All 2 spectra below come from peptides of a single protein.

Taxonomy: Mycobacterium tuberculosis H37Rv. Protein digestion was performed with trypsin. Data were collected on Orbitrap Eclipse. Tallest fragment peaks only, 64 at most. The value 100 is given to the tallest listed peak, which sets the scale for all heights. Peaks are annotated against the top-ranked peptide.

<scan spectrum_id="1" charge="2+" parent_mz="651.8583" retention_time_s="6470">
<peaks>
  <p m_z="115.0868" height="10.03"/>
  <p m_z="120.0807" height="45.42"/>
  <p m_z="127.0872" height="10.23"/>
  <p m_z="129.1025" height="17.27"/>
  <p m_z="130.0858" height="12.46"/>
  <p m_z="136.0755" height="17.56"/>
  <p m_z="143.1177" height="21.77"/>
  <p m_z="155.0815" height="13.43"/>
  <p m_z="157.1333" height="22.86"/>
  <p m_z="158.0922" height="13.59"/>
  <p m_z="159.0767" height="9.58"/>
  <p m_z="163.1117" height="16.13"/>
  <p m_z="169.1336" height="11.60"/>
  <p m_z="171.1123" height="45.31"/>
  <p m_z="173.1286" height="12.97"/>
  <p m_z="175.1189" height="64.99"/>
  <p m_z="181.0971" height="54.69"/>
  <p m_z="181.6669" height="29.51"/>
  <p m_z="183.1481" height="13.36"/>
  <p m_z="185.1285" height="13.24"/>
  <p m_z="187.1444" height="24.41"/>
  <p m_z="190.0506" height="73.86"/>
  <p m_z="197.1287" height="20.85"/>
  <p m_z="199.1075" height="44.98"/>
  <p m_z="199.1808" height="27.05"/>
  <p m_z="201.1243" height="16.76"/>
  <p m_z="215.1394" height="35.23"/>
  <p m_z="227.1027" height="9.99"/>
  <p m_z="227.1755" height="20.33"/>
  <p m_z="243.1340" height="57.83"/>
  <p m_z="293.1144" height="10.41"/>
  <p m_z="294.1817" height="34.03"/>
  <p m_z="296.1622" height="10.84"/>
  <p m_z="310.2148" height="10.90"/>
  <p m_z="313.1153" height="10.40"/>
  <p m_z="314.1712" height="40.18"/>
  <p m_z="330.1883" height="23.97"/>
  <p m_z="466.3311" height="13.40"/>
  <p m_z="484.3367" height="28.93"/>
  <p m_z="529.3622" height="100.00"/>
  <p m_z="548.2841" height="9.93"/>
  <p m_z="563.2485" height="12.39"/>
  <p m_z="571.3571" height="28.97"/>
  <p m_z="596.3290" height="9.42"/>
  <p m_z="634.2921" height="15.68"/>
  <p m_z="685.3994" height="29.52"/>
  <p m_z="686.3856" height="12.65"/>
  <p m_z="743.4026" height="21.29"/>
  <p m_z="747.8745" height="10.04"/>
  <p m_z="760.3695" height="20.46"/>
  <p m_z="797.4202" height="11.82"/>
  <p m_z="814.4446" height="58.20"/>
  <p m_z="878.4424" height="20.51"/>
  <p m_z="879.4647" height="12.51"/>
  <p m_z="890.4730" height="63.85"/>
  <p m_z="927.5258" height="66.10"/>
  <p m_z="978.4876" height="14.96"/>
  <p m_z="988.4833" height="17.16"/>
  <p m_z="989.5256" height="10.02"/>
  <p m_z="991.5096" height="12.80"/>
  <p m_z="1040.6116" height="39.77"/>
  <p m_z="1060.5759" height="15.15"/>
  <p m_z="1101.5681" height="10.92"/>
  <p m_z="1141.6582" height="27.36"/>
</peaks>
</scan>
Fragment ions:
mz,ion
175.1189,y1
571.3571,y5
686.3856,y6
743.4026,y7
890.4730,y8
1060.5759,y10
243.1340,b2
314.1712,b3
158.0922,y1-NH3
296.1622,b3-H2O
215.1394,a2
310.2148,int(PLV)
120.0807,imm. F
ID: LEAVFGDSPLVR (prob. 0.99)

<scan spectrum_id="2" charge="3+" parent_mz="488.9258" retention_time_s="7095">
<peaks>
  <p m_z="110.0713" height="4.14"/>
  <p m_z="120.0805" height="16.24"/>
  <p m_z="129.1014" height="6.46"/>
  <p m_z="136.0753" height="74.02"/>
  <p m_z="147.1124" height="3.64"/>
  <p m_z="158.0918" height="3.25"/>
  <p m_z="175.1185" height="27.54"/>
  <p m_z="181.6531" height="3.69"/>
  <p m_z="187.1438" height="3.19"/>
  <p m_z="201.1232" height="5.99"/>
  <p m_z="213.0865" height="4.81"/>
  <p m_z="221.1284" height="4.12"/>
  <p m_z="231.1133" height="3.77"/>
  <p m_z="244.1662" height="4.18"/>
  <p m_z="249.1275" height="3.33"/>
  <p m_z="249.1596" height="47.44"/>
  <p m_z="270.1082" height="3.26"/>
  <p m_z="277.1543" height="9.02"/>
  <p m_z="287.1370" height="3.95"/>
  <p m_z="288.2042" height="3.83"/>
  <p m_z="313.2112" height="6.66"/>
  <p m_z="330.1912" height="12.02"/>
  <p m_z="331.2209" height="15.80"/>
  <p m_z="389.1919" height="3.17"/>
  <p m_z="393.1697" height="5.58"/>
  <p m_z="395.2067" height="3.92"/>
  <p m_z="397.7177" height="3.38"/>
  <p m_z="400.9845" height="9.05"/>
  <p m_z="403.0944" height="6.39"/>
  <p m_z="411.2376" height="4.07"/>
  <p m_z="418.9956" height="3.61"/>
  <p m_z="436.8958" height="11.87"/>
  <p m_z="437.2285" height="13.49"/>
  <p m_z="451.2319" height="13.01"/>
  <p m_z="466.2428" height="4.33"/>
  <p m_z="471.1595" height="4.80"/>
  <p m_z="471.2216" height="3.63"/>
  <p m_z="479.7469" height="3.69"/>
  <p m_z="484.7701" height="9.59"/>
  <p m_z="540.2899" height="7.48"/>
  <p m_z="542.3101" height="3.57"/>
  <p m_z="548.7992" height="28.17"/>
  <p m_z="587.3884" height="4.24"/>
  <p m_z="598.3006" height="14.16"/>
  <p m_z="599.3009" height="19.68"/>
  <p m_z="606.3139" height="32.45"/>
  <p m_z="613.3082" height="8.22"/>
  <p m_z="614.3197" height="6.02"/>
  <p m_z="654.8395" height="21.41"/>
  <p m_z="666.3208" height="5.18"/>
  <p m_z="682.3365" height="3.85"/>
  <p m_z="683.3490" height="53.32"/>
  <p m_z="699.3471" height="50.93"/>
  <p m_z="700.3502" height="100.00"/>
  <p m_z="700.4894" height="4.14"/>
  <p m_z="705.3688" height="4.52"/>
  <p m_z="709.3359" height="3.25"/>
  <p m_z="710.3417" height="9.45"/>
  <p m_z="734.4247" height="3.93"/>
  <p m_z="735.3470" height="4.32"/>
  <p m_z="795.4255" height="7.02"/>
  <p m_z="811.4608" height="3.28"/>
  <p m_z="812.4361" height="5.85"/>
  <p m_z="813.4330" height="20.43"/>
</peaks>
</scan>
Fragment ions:
mz,ion
175.1185,y1
331.2209,y2
411.2376,y6 2+
484.7701,y7 2+
548.7992,y8 2+
606.3139,y9 2+
654.8395,y10 2+
436.8958,y10 3+
683.3490,y11 2+
158.0918,y1-NH3
313.2112,y2-H2O
542.3101,y4-NH3
705.3688,y5-NH3
540.2899,y8-NH3 2+
129.1014,a2
270.1082,int(GPD)
120.0805,imm. F
136.0753,imm. Y
437.2285,y10 3+ iso1
ID: VGPDQFVYLDRR (prob. 0.99)
Another precursor seems to contribute: YLTFFER [z=2] - b2 277.1543, y3 451.2319, y4 598.3006, y5 699.3471, y6 812.4361

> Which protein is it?
Carboxylic acid reductase (car, Q50631).

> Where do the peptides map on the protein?
VGPDQFVYLDRR (490-501), LEAVFGDSPLVR (518-529).

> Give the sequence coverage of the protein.
24/1168 residues (2%).